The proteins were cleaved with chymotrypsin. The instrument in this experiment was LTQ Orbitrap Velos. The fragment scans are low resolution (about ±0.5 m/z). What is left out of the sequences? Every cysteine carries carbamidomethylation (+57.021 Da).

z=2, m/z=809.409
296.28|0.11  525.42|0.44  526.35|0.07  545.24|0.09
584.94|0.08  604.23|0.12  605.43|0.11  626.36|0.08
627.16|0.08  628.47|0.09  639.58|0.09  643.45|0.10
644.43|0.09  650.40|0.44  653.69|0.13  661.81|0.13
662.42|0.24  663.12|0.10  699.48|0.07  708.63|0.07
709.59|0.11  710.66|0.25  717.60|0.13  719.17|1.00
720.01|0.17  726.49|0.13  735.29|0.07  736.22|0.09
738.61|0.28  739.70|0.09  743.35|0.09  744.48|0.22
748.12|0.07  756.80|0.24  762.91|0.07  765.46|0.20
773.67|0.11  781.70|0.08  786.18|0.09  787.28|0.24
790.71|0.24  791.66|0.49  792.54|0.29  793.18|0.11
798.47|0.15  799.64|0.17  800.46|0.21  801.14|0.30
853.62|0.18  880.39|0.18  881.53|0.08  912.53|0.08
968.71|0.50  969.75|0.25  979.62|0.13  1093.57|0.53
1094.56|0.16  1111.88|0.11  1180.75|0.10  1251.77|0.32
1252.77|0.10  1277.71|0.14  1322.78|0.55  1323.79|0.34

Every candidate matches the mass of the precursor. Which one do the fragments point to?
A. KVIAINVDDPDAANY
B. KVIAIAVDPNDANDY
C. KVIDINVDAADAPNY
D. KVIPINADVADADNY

The answer is A.

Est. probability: 99%
Peak labels: {"y2": 296.28, "y6": 650.40, "y7": 765.46, "y8": 880.39, "y9": 979.62, "y10": 1093.57, "y12": 1277.71, "b5": 525.42, "b6": 639.58, "b7": 738.61, "b8": 853.62, "b9": 968.71, "b11": 1180.75, "b12": 1251.77, "b12++": 626.36, "b13": 1322.78, "b14++": 719.17, "prec-H2O++": 800.46, "b5 M+1": 526.35, "b7 M+1": 739.70, "y8 M+1": 881.53, "b9 M+1": 969.75, "y10 M+1": 1094.56, "b12 M+1": 1252.77, "b13 M+1": 1323.79}